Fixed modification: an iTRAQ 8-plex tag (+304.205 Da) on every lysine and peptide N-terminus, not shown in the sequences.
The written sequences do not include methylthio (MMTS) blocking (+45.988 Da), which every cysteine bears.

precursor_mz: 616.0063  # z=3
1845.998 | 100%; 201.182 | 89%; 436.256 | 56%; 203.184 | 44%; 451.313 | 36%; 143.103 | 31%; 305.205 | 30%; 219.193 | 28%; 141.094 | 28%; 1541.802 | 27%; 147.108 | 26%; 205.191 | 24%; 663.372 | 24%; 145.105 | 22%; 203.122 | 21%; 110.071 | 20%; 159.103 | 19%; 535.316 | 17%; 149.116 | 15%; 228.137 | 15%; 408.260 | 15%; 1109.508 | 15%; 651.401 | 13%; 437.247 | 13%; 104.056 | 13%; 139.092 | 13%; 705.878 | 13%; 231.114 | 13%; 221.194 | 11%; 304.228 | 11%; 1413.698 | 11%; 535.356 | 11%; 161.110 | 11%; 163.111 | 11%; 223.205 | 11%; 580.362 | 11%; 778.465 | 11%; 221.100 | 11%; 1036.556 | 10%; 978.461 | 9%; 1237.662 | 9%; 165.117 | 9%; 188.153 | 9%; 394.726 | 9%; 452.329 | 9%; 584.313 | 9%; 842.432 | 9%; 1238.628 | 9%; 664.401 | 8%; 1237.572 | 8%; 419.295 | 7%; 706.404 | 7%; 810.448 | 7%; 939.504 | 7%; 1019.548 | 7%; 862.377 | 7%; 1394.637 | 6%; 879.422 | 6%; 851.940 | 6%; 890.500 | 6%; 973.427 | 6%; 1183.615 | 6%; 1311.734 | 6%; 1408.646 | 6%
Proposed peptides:
* MVQFEENGRK, 99%
Mods: only the fixed ones; Elemental formula: C66[13C]14H132N22[15N]2O23S; Error: -3.1 ppm; Intensity explained: 19%; Bonds covered: 5 of 9; From protein: T-complex protein 1 subunit gamma (CCT3, P49368); Organism: Homo sapiens; Neutral mass: 1844.997 Da
Annotation:
451.313 → y1+
1036.556 → y6+
1183.615 → y7+
705.878 → y9++
535.316 → b2+
663.372 → b3+
810.448 → b4+
1845.998 → parent+

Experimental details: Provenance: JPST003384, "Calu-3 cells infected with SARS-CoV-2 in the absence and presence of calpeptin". The sample originates from Homo sapiens. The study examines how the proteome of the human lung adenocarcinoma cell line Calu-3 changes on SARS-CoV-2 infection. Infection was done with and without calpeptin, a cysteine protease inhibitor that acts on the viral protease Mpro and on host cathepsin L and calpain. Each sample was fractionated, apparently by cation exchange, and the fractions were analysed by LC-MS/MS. Experimental condition: strain: Calu-3; material: cells. The proteins underwent trypsin digestion. The mass spectrometer used for acquisition was TripleTOF 5600.